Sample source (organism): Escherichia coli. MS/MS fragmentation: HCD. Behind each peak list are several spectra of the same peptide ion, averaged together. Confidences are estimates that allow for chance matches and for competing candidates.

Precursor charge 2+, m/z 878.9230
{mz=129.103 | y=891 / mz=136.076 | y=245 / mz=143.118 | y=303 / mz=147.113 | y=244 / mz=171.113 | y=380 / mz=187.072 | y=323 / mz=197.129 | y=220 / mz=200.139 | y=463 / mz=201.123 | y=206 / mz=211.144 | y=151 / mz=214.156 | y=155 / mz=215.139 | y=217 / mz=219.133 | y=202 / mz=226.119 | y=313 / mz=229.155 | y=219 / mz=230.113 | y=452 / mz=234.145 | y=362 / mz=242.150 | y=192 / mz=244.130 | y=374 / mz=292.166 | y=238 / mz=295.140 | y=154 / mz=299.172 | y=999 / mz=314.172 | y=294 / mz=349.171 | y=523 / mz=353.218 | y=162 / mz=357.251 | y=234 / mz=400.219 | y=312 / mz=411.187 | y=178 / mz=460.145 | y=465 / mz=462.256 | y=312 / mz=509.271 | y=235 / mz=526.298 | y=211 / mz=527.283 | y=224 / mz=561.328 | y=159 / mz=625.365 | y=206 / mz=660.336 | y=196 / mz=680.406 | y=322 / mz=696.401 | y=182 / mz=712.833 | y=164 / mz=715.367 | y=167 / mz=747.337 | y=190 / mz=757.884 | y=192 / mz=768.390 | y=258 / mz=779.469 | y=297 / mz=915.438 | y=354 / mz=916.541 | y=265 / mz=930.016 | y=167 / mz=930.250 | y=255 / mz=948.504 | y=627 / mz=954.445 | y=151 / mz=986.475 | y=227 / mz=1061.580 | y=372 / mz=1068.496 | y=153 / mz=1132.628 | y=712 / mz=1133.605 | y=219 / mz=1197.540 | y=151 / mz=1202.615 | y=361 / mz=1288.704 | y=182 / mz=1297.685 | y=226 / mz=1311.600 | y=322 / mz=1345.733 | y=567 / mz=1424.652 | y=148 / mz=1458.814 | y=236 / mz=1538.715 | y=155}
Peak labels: 219.133 (y2) | 292.166 (b2) | 768.390 (b6) | 954.445 (b8) | 1068.496 (b9) | 1197.540 (b10) | 1311.600 (b11) | 1424.652 (b12) | 712.833 (b12++) | 1538.715 (b13) | 201.123 (y2-H2O) | 136.076 (imm(Y))
Proposed sequence: YKFDTIADNENLNIS, 90%
PTMs: none; Calculated mass: 1755.8315 Da; Share of listed intensity explained: 13%; Backbone bonds with an ion: 8 of 14; Protein: Membrane protein insertase YidC (yidC, P25714); Location: 233-247; Species: Escherichia coli